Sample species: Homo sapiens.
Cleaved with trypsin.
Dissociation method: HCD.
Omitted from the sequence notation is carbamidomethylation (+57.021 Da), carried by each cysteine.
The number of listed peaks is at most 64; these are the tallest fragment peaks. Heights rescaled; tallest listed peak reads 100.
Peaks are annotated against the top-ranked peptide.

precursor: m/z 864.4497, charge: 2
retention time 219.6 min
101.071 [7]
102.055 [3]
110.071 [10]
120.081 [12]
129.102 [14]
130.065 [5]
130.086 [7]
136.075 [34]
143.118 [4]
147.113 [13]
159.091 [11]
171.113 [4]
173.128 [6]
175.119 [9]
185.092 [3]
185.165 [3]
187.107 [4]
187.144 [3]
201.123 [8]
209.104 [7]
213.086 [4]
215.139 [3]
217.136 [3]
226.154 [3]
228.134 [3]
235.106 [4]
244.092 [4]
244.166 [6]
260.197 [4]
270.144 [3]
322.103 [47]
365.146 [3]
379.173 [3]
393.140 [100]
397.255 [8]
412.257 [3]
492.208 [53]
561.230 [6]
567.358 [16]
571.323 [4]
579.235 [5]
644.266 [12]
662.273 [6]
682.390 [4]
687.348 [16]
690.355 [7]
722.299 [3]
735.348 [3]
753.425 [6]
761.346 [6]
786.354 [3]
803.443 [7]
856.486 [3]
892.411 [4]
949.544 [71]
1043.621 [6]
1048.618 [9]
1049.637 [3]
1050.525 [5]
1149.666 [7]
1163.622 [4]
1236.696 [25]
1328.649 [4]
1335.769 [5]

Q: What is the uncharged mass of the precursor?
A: Subtract 1.00728 from the m/z and multiply the result by 2: 1726.885 Da.

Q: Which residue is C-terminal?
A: It is lysine (K).

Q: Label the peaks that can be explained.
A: y1 +K 147.113 | y2 +L 260.197 | y3 +H 397.255 | y5 +GL 567.358 | y6 +D 682.390 | y7 +A 753.425 | y9 +PV 949.544 | y10 +V 1048.618 | y11 +T 1149.666 | y12 +S 1236.696 | y13 +V 1335.769 | b2 +(carb)-DY 322.103 | b3 +A 393.140 | b4 +V 492.208 | b5 +S 579.235 | y1-H2O 129.102 | y1-NH3 130.086 | b5-H2O 561.230 | b6-H2O 662.273 | b7-H2O 761.346 | a3 365.146 | internal AV-CO 143.118 | internal AV 171.113 | internal TV-CO 173.128 | internal VS 187.107 | internal TV 201.123 | internal YA 235.106 | internal ADG 244.092 | immonium H 110.071 | immonium Y 136.075

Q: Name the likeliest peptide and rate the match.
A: (carb)-DYAVSTVPVADGLHLK
Confidence: confident

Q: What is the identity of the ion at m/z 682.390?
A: That peak, m/z 682.390, is y6: the last 6 residues (DGLHLK), charge 1+.

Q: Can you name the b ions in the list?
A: b2, b3, b4 and b5.

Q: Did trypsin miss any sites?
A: No missed cleavages.